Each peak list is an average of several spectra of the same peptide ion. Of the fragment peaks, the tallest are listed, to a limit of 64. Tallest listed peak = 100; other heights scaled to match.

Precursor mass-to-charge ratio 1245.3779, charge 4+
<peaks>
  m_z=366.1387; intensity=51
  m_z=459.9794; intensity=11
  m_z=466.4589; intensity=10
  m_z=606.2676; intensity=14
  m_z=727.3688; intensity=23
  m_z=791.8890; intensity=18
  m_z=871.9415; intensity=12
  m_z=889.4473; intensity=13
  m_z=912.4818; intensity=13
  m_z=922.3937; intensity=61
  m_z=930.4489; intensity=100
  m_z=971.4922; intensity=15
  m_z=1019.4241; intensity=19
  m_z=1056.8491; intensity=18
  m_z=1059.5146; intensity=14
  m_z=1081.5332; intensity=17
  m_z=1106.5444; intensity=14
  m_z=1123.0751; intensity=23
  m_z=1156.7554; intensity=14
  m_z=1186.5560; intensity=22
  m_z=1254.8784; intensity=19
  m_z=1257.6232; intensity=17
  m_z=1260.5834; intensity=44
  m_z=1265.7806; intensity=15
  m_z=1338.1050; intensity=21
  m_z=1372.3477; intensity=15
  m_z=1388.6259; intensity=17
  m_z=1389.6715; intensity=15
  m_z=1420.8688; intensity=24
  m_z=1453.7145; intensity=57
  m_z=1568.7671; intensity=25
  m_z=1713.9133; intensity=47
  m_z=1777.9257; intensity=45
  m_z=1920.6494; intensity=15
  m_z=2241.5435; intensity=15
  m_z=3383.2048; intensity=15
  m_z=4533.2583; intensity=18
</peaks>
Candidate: M(ox)GTTSTAQQPQIQPVQQPQIQATQQPQIQPVQPVAQQPVQMENGR
How sure: about even, 60%
Peak annotations: 606.2676 [y5]; 930.4489 [y8]; 1186.5560 [y10]; 1257.6232 [y11]; 1453.7145 [y13]; 727.3688 [y13^2]; 1777.9257 [y16]; 889.4473 [y16^2]; 922.3937 [b9]; 1019.4241 [b10]; 1260.5834 [b12]; 1388.6259 [b13]

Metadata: The sample was prepared from Escherichia coli. Frag. method: HCD.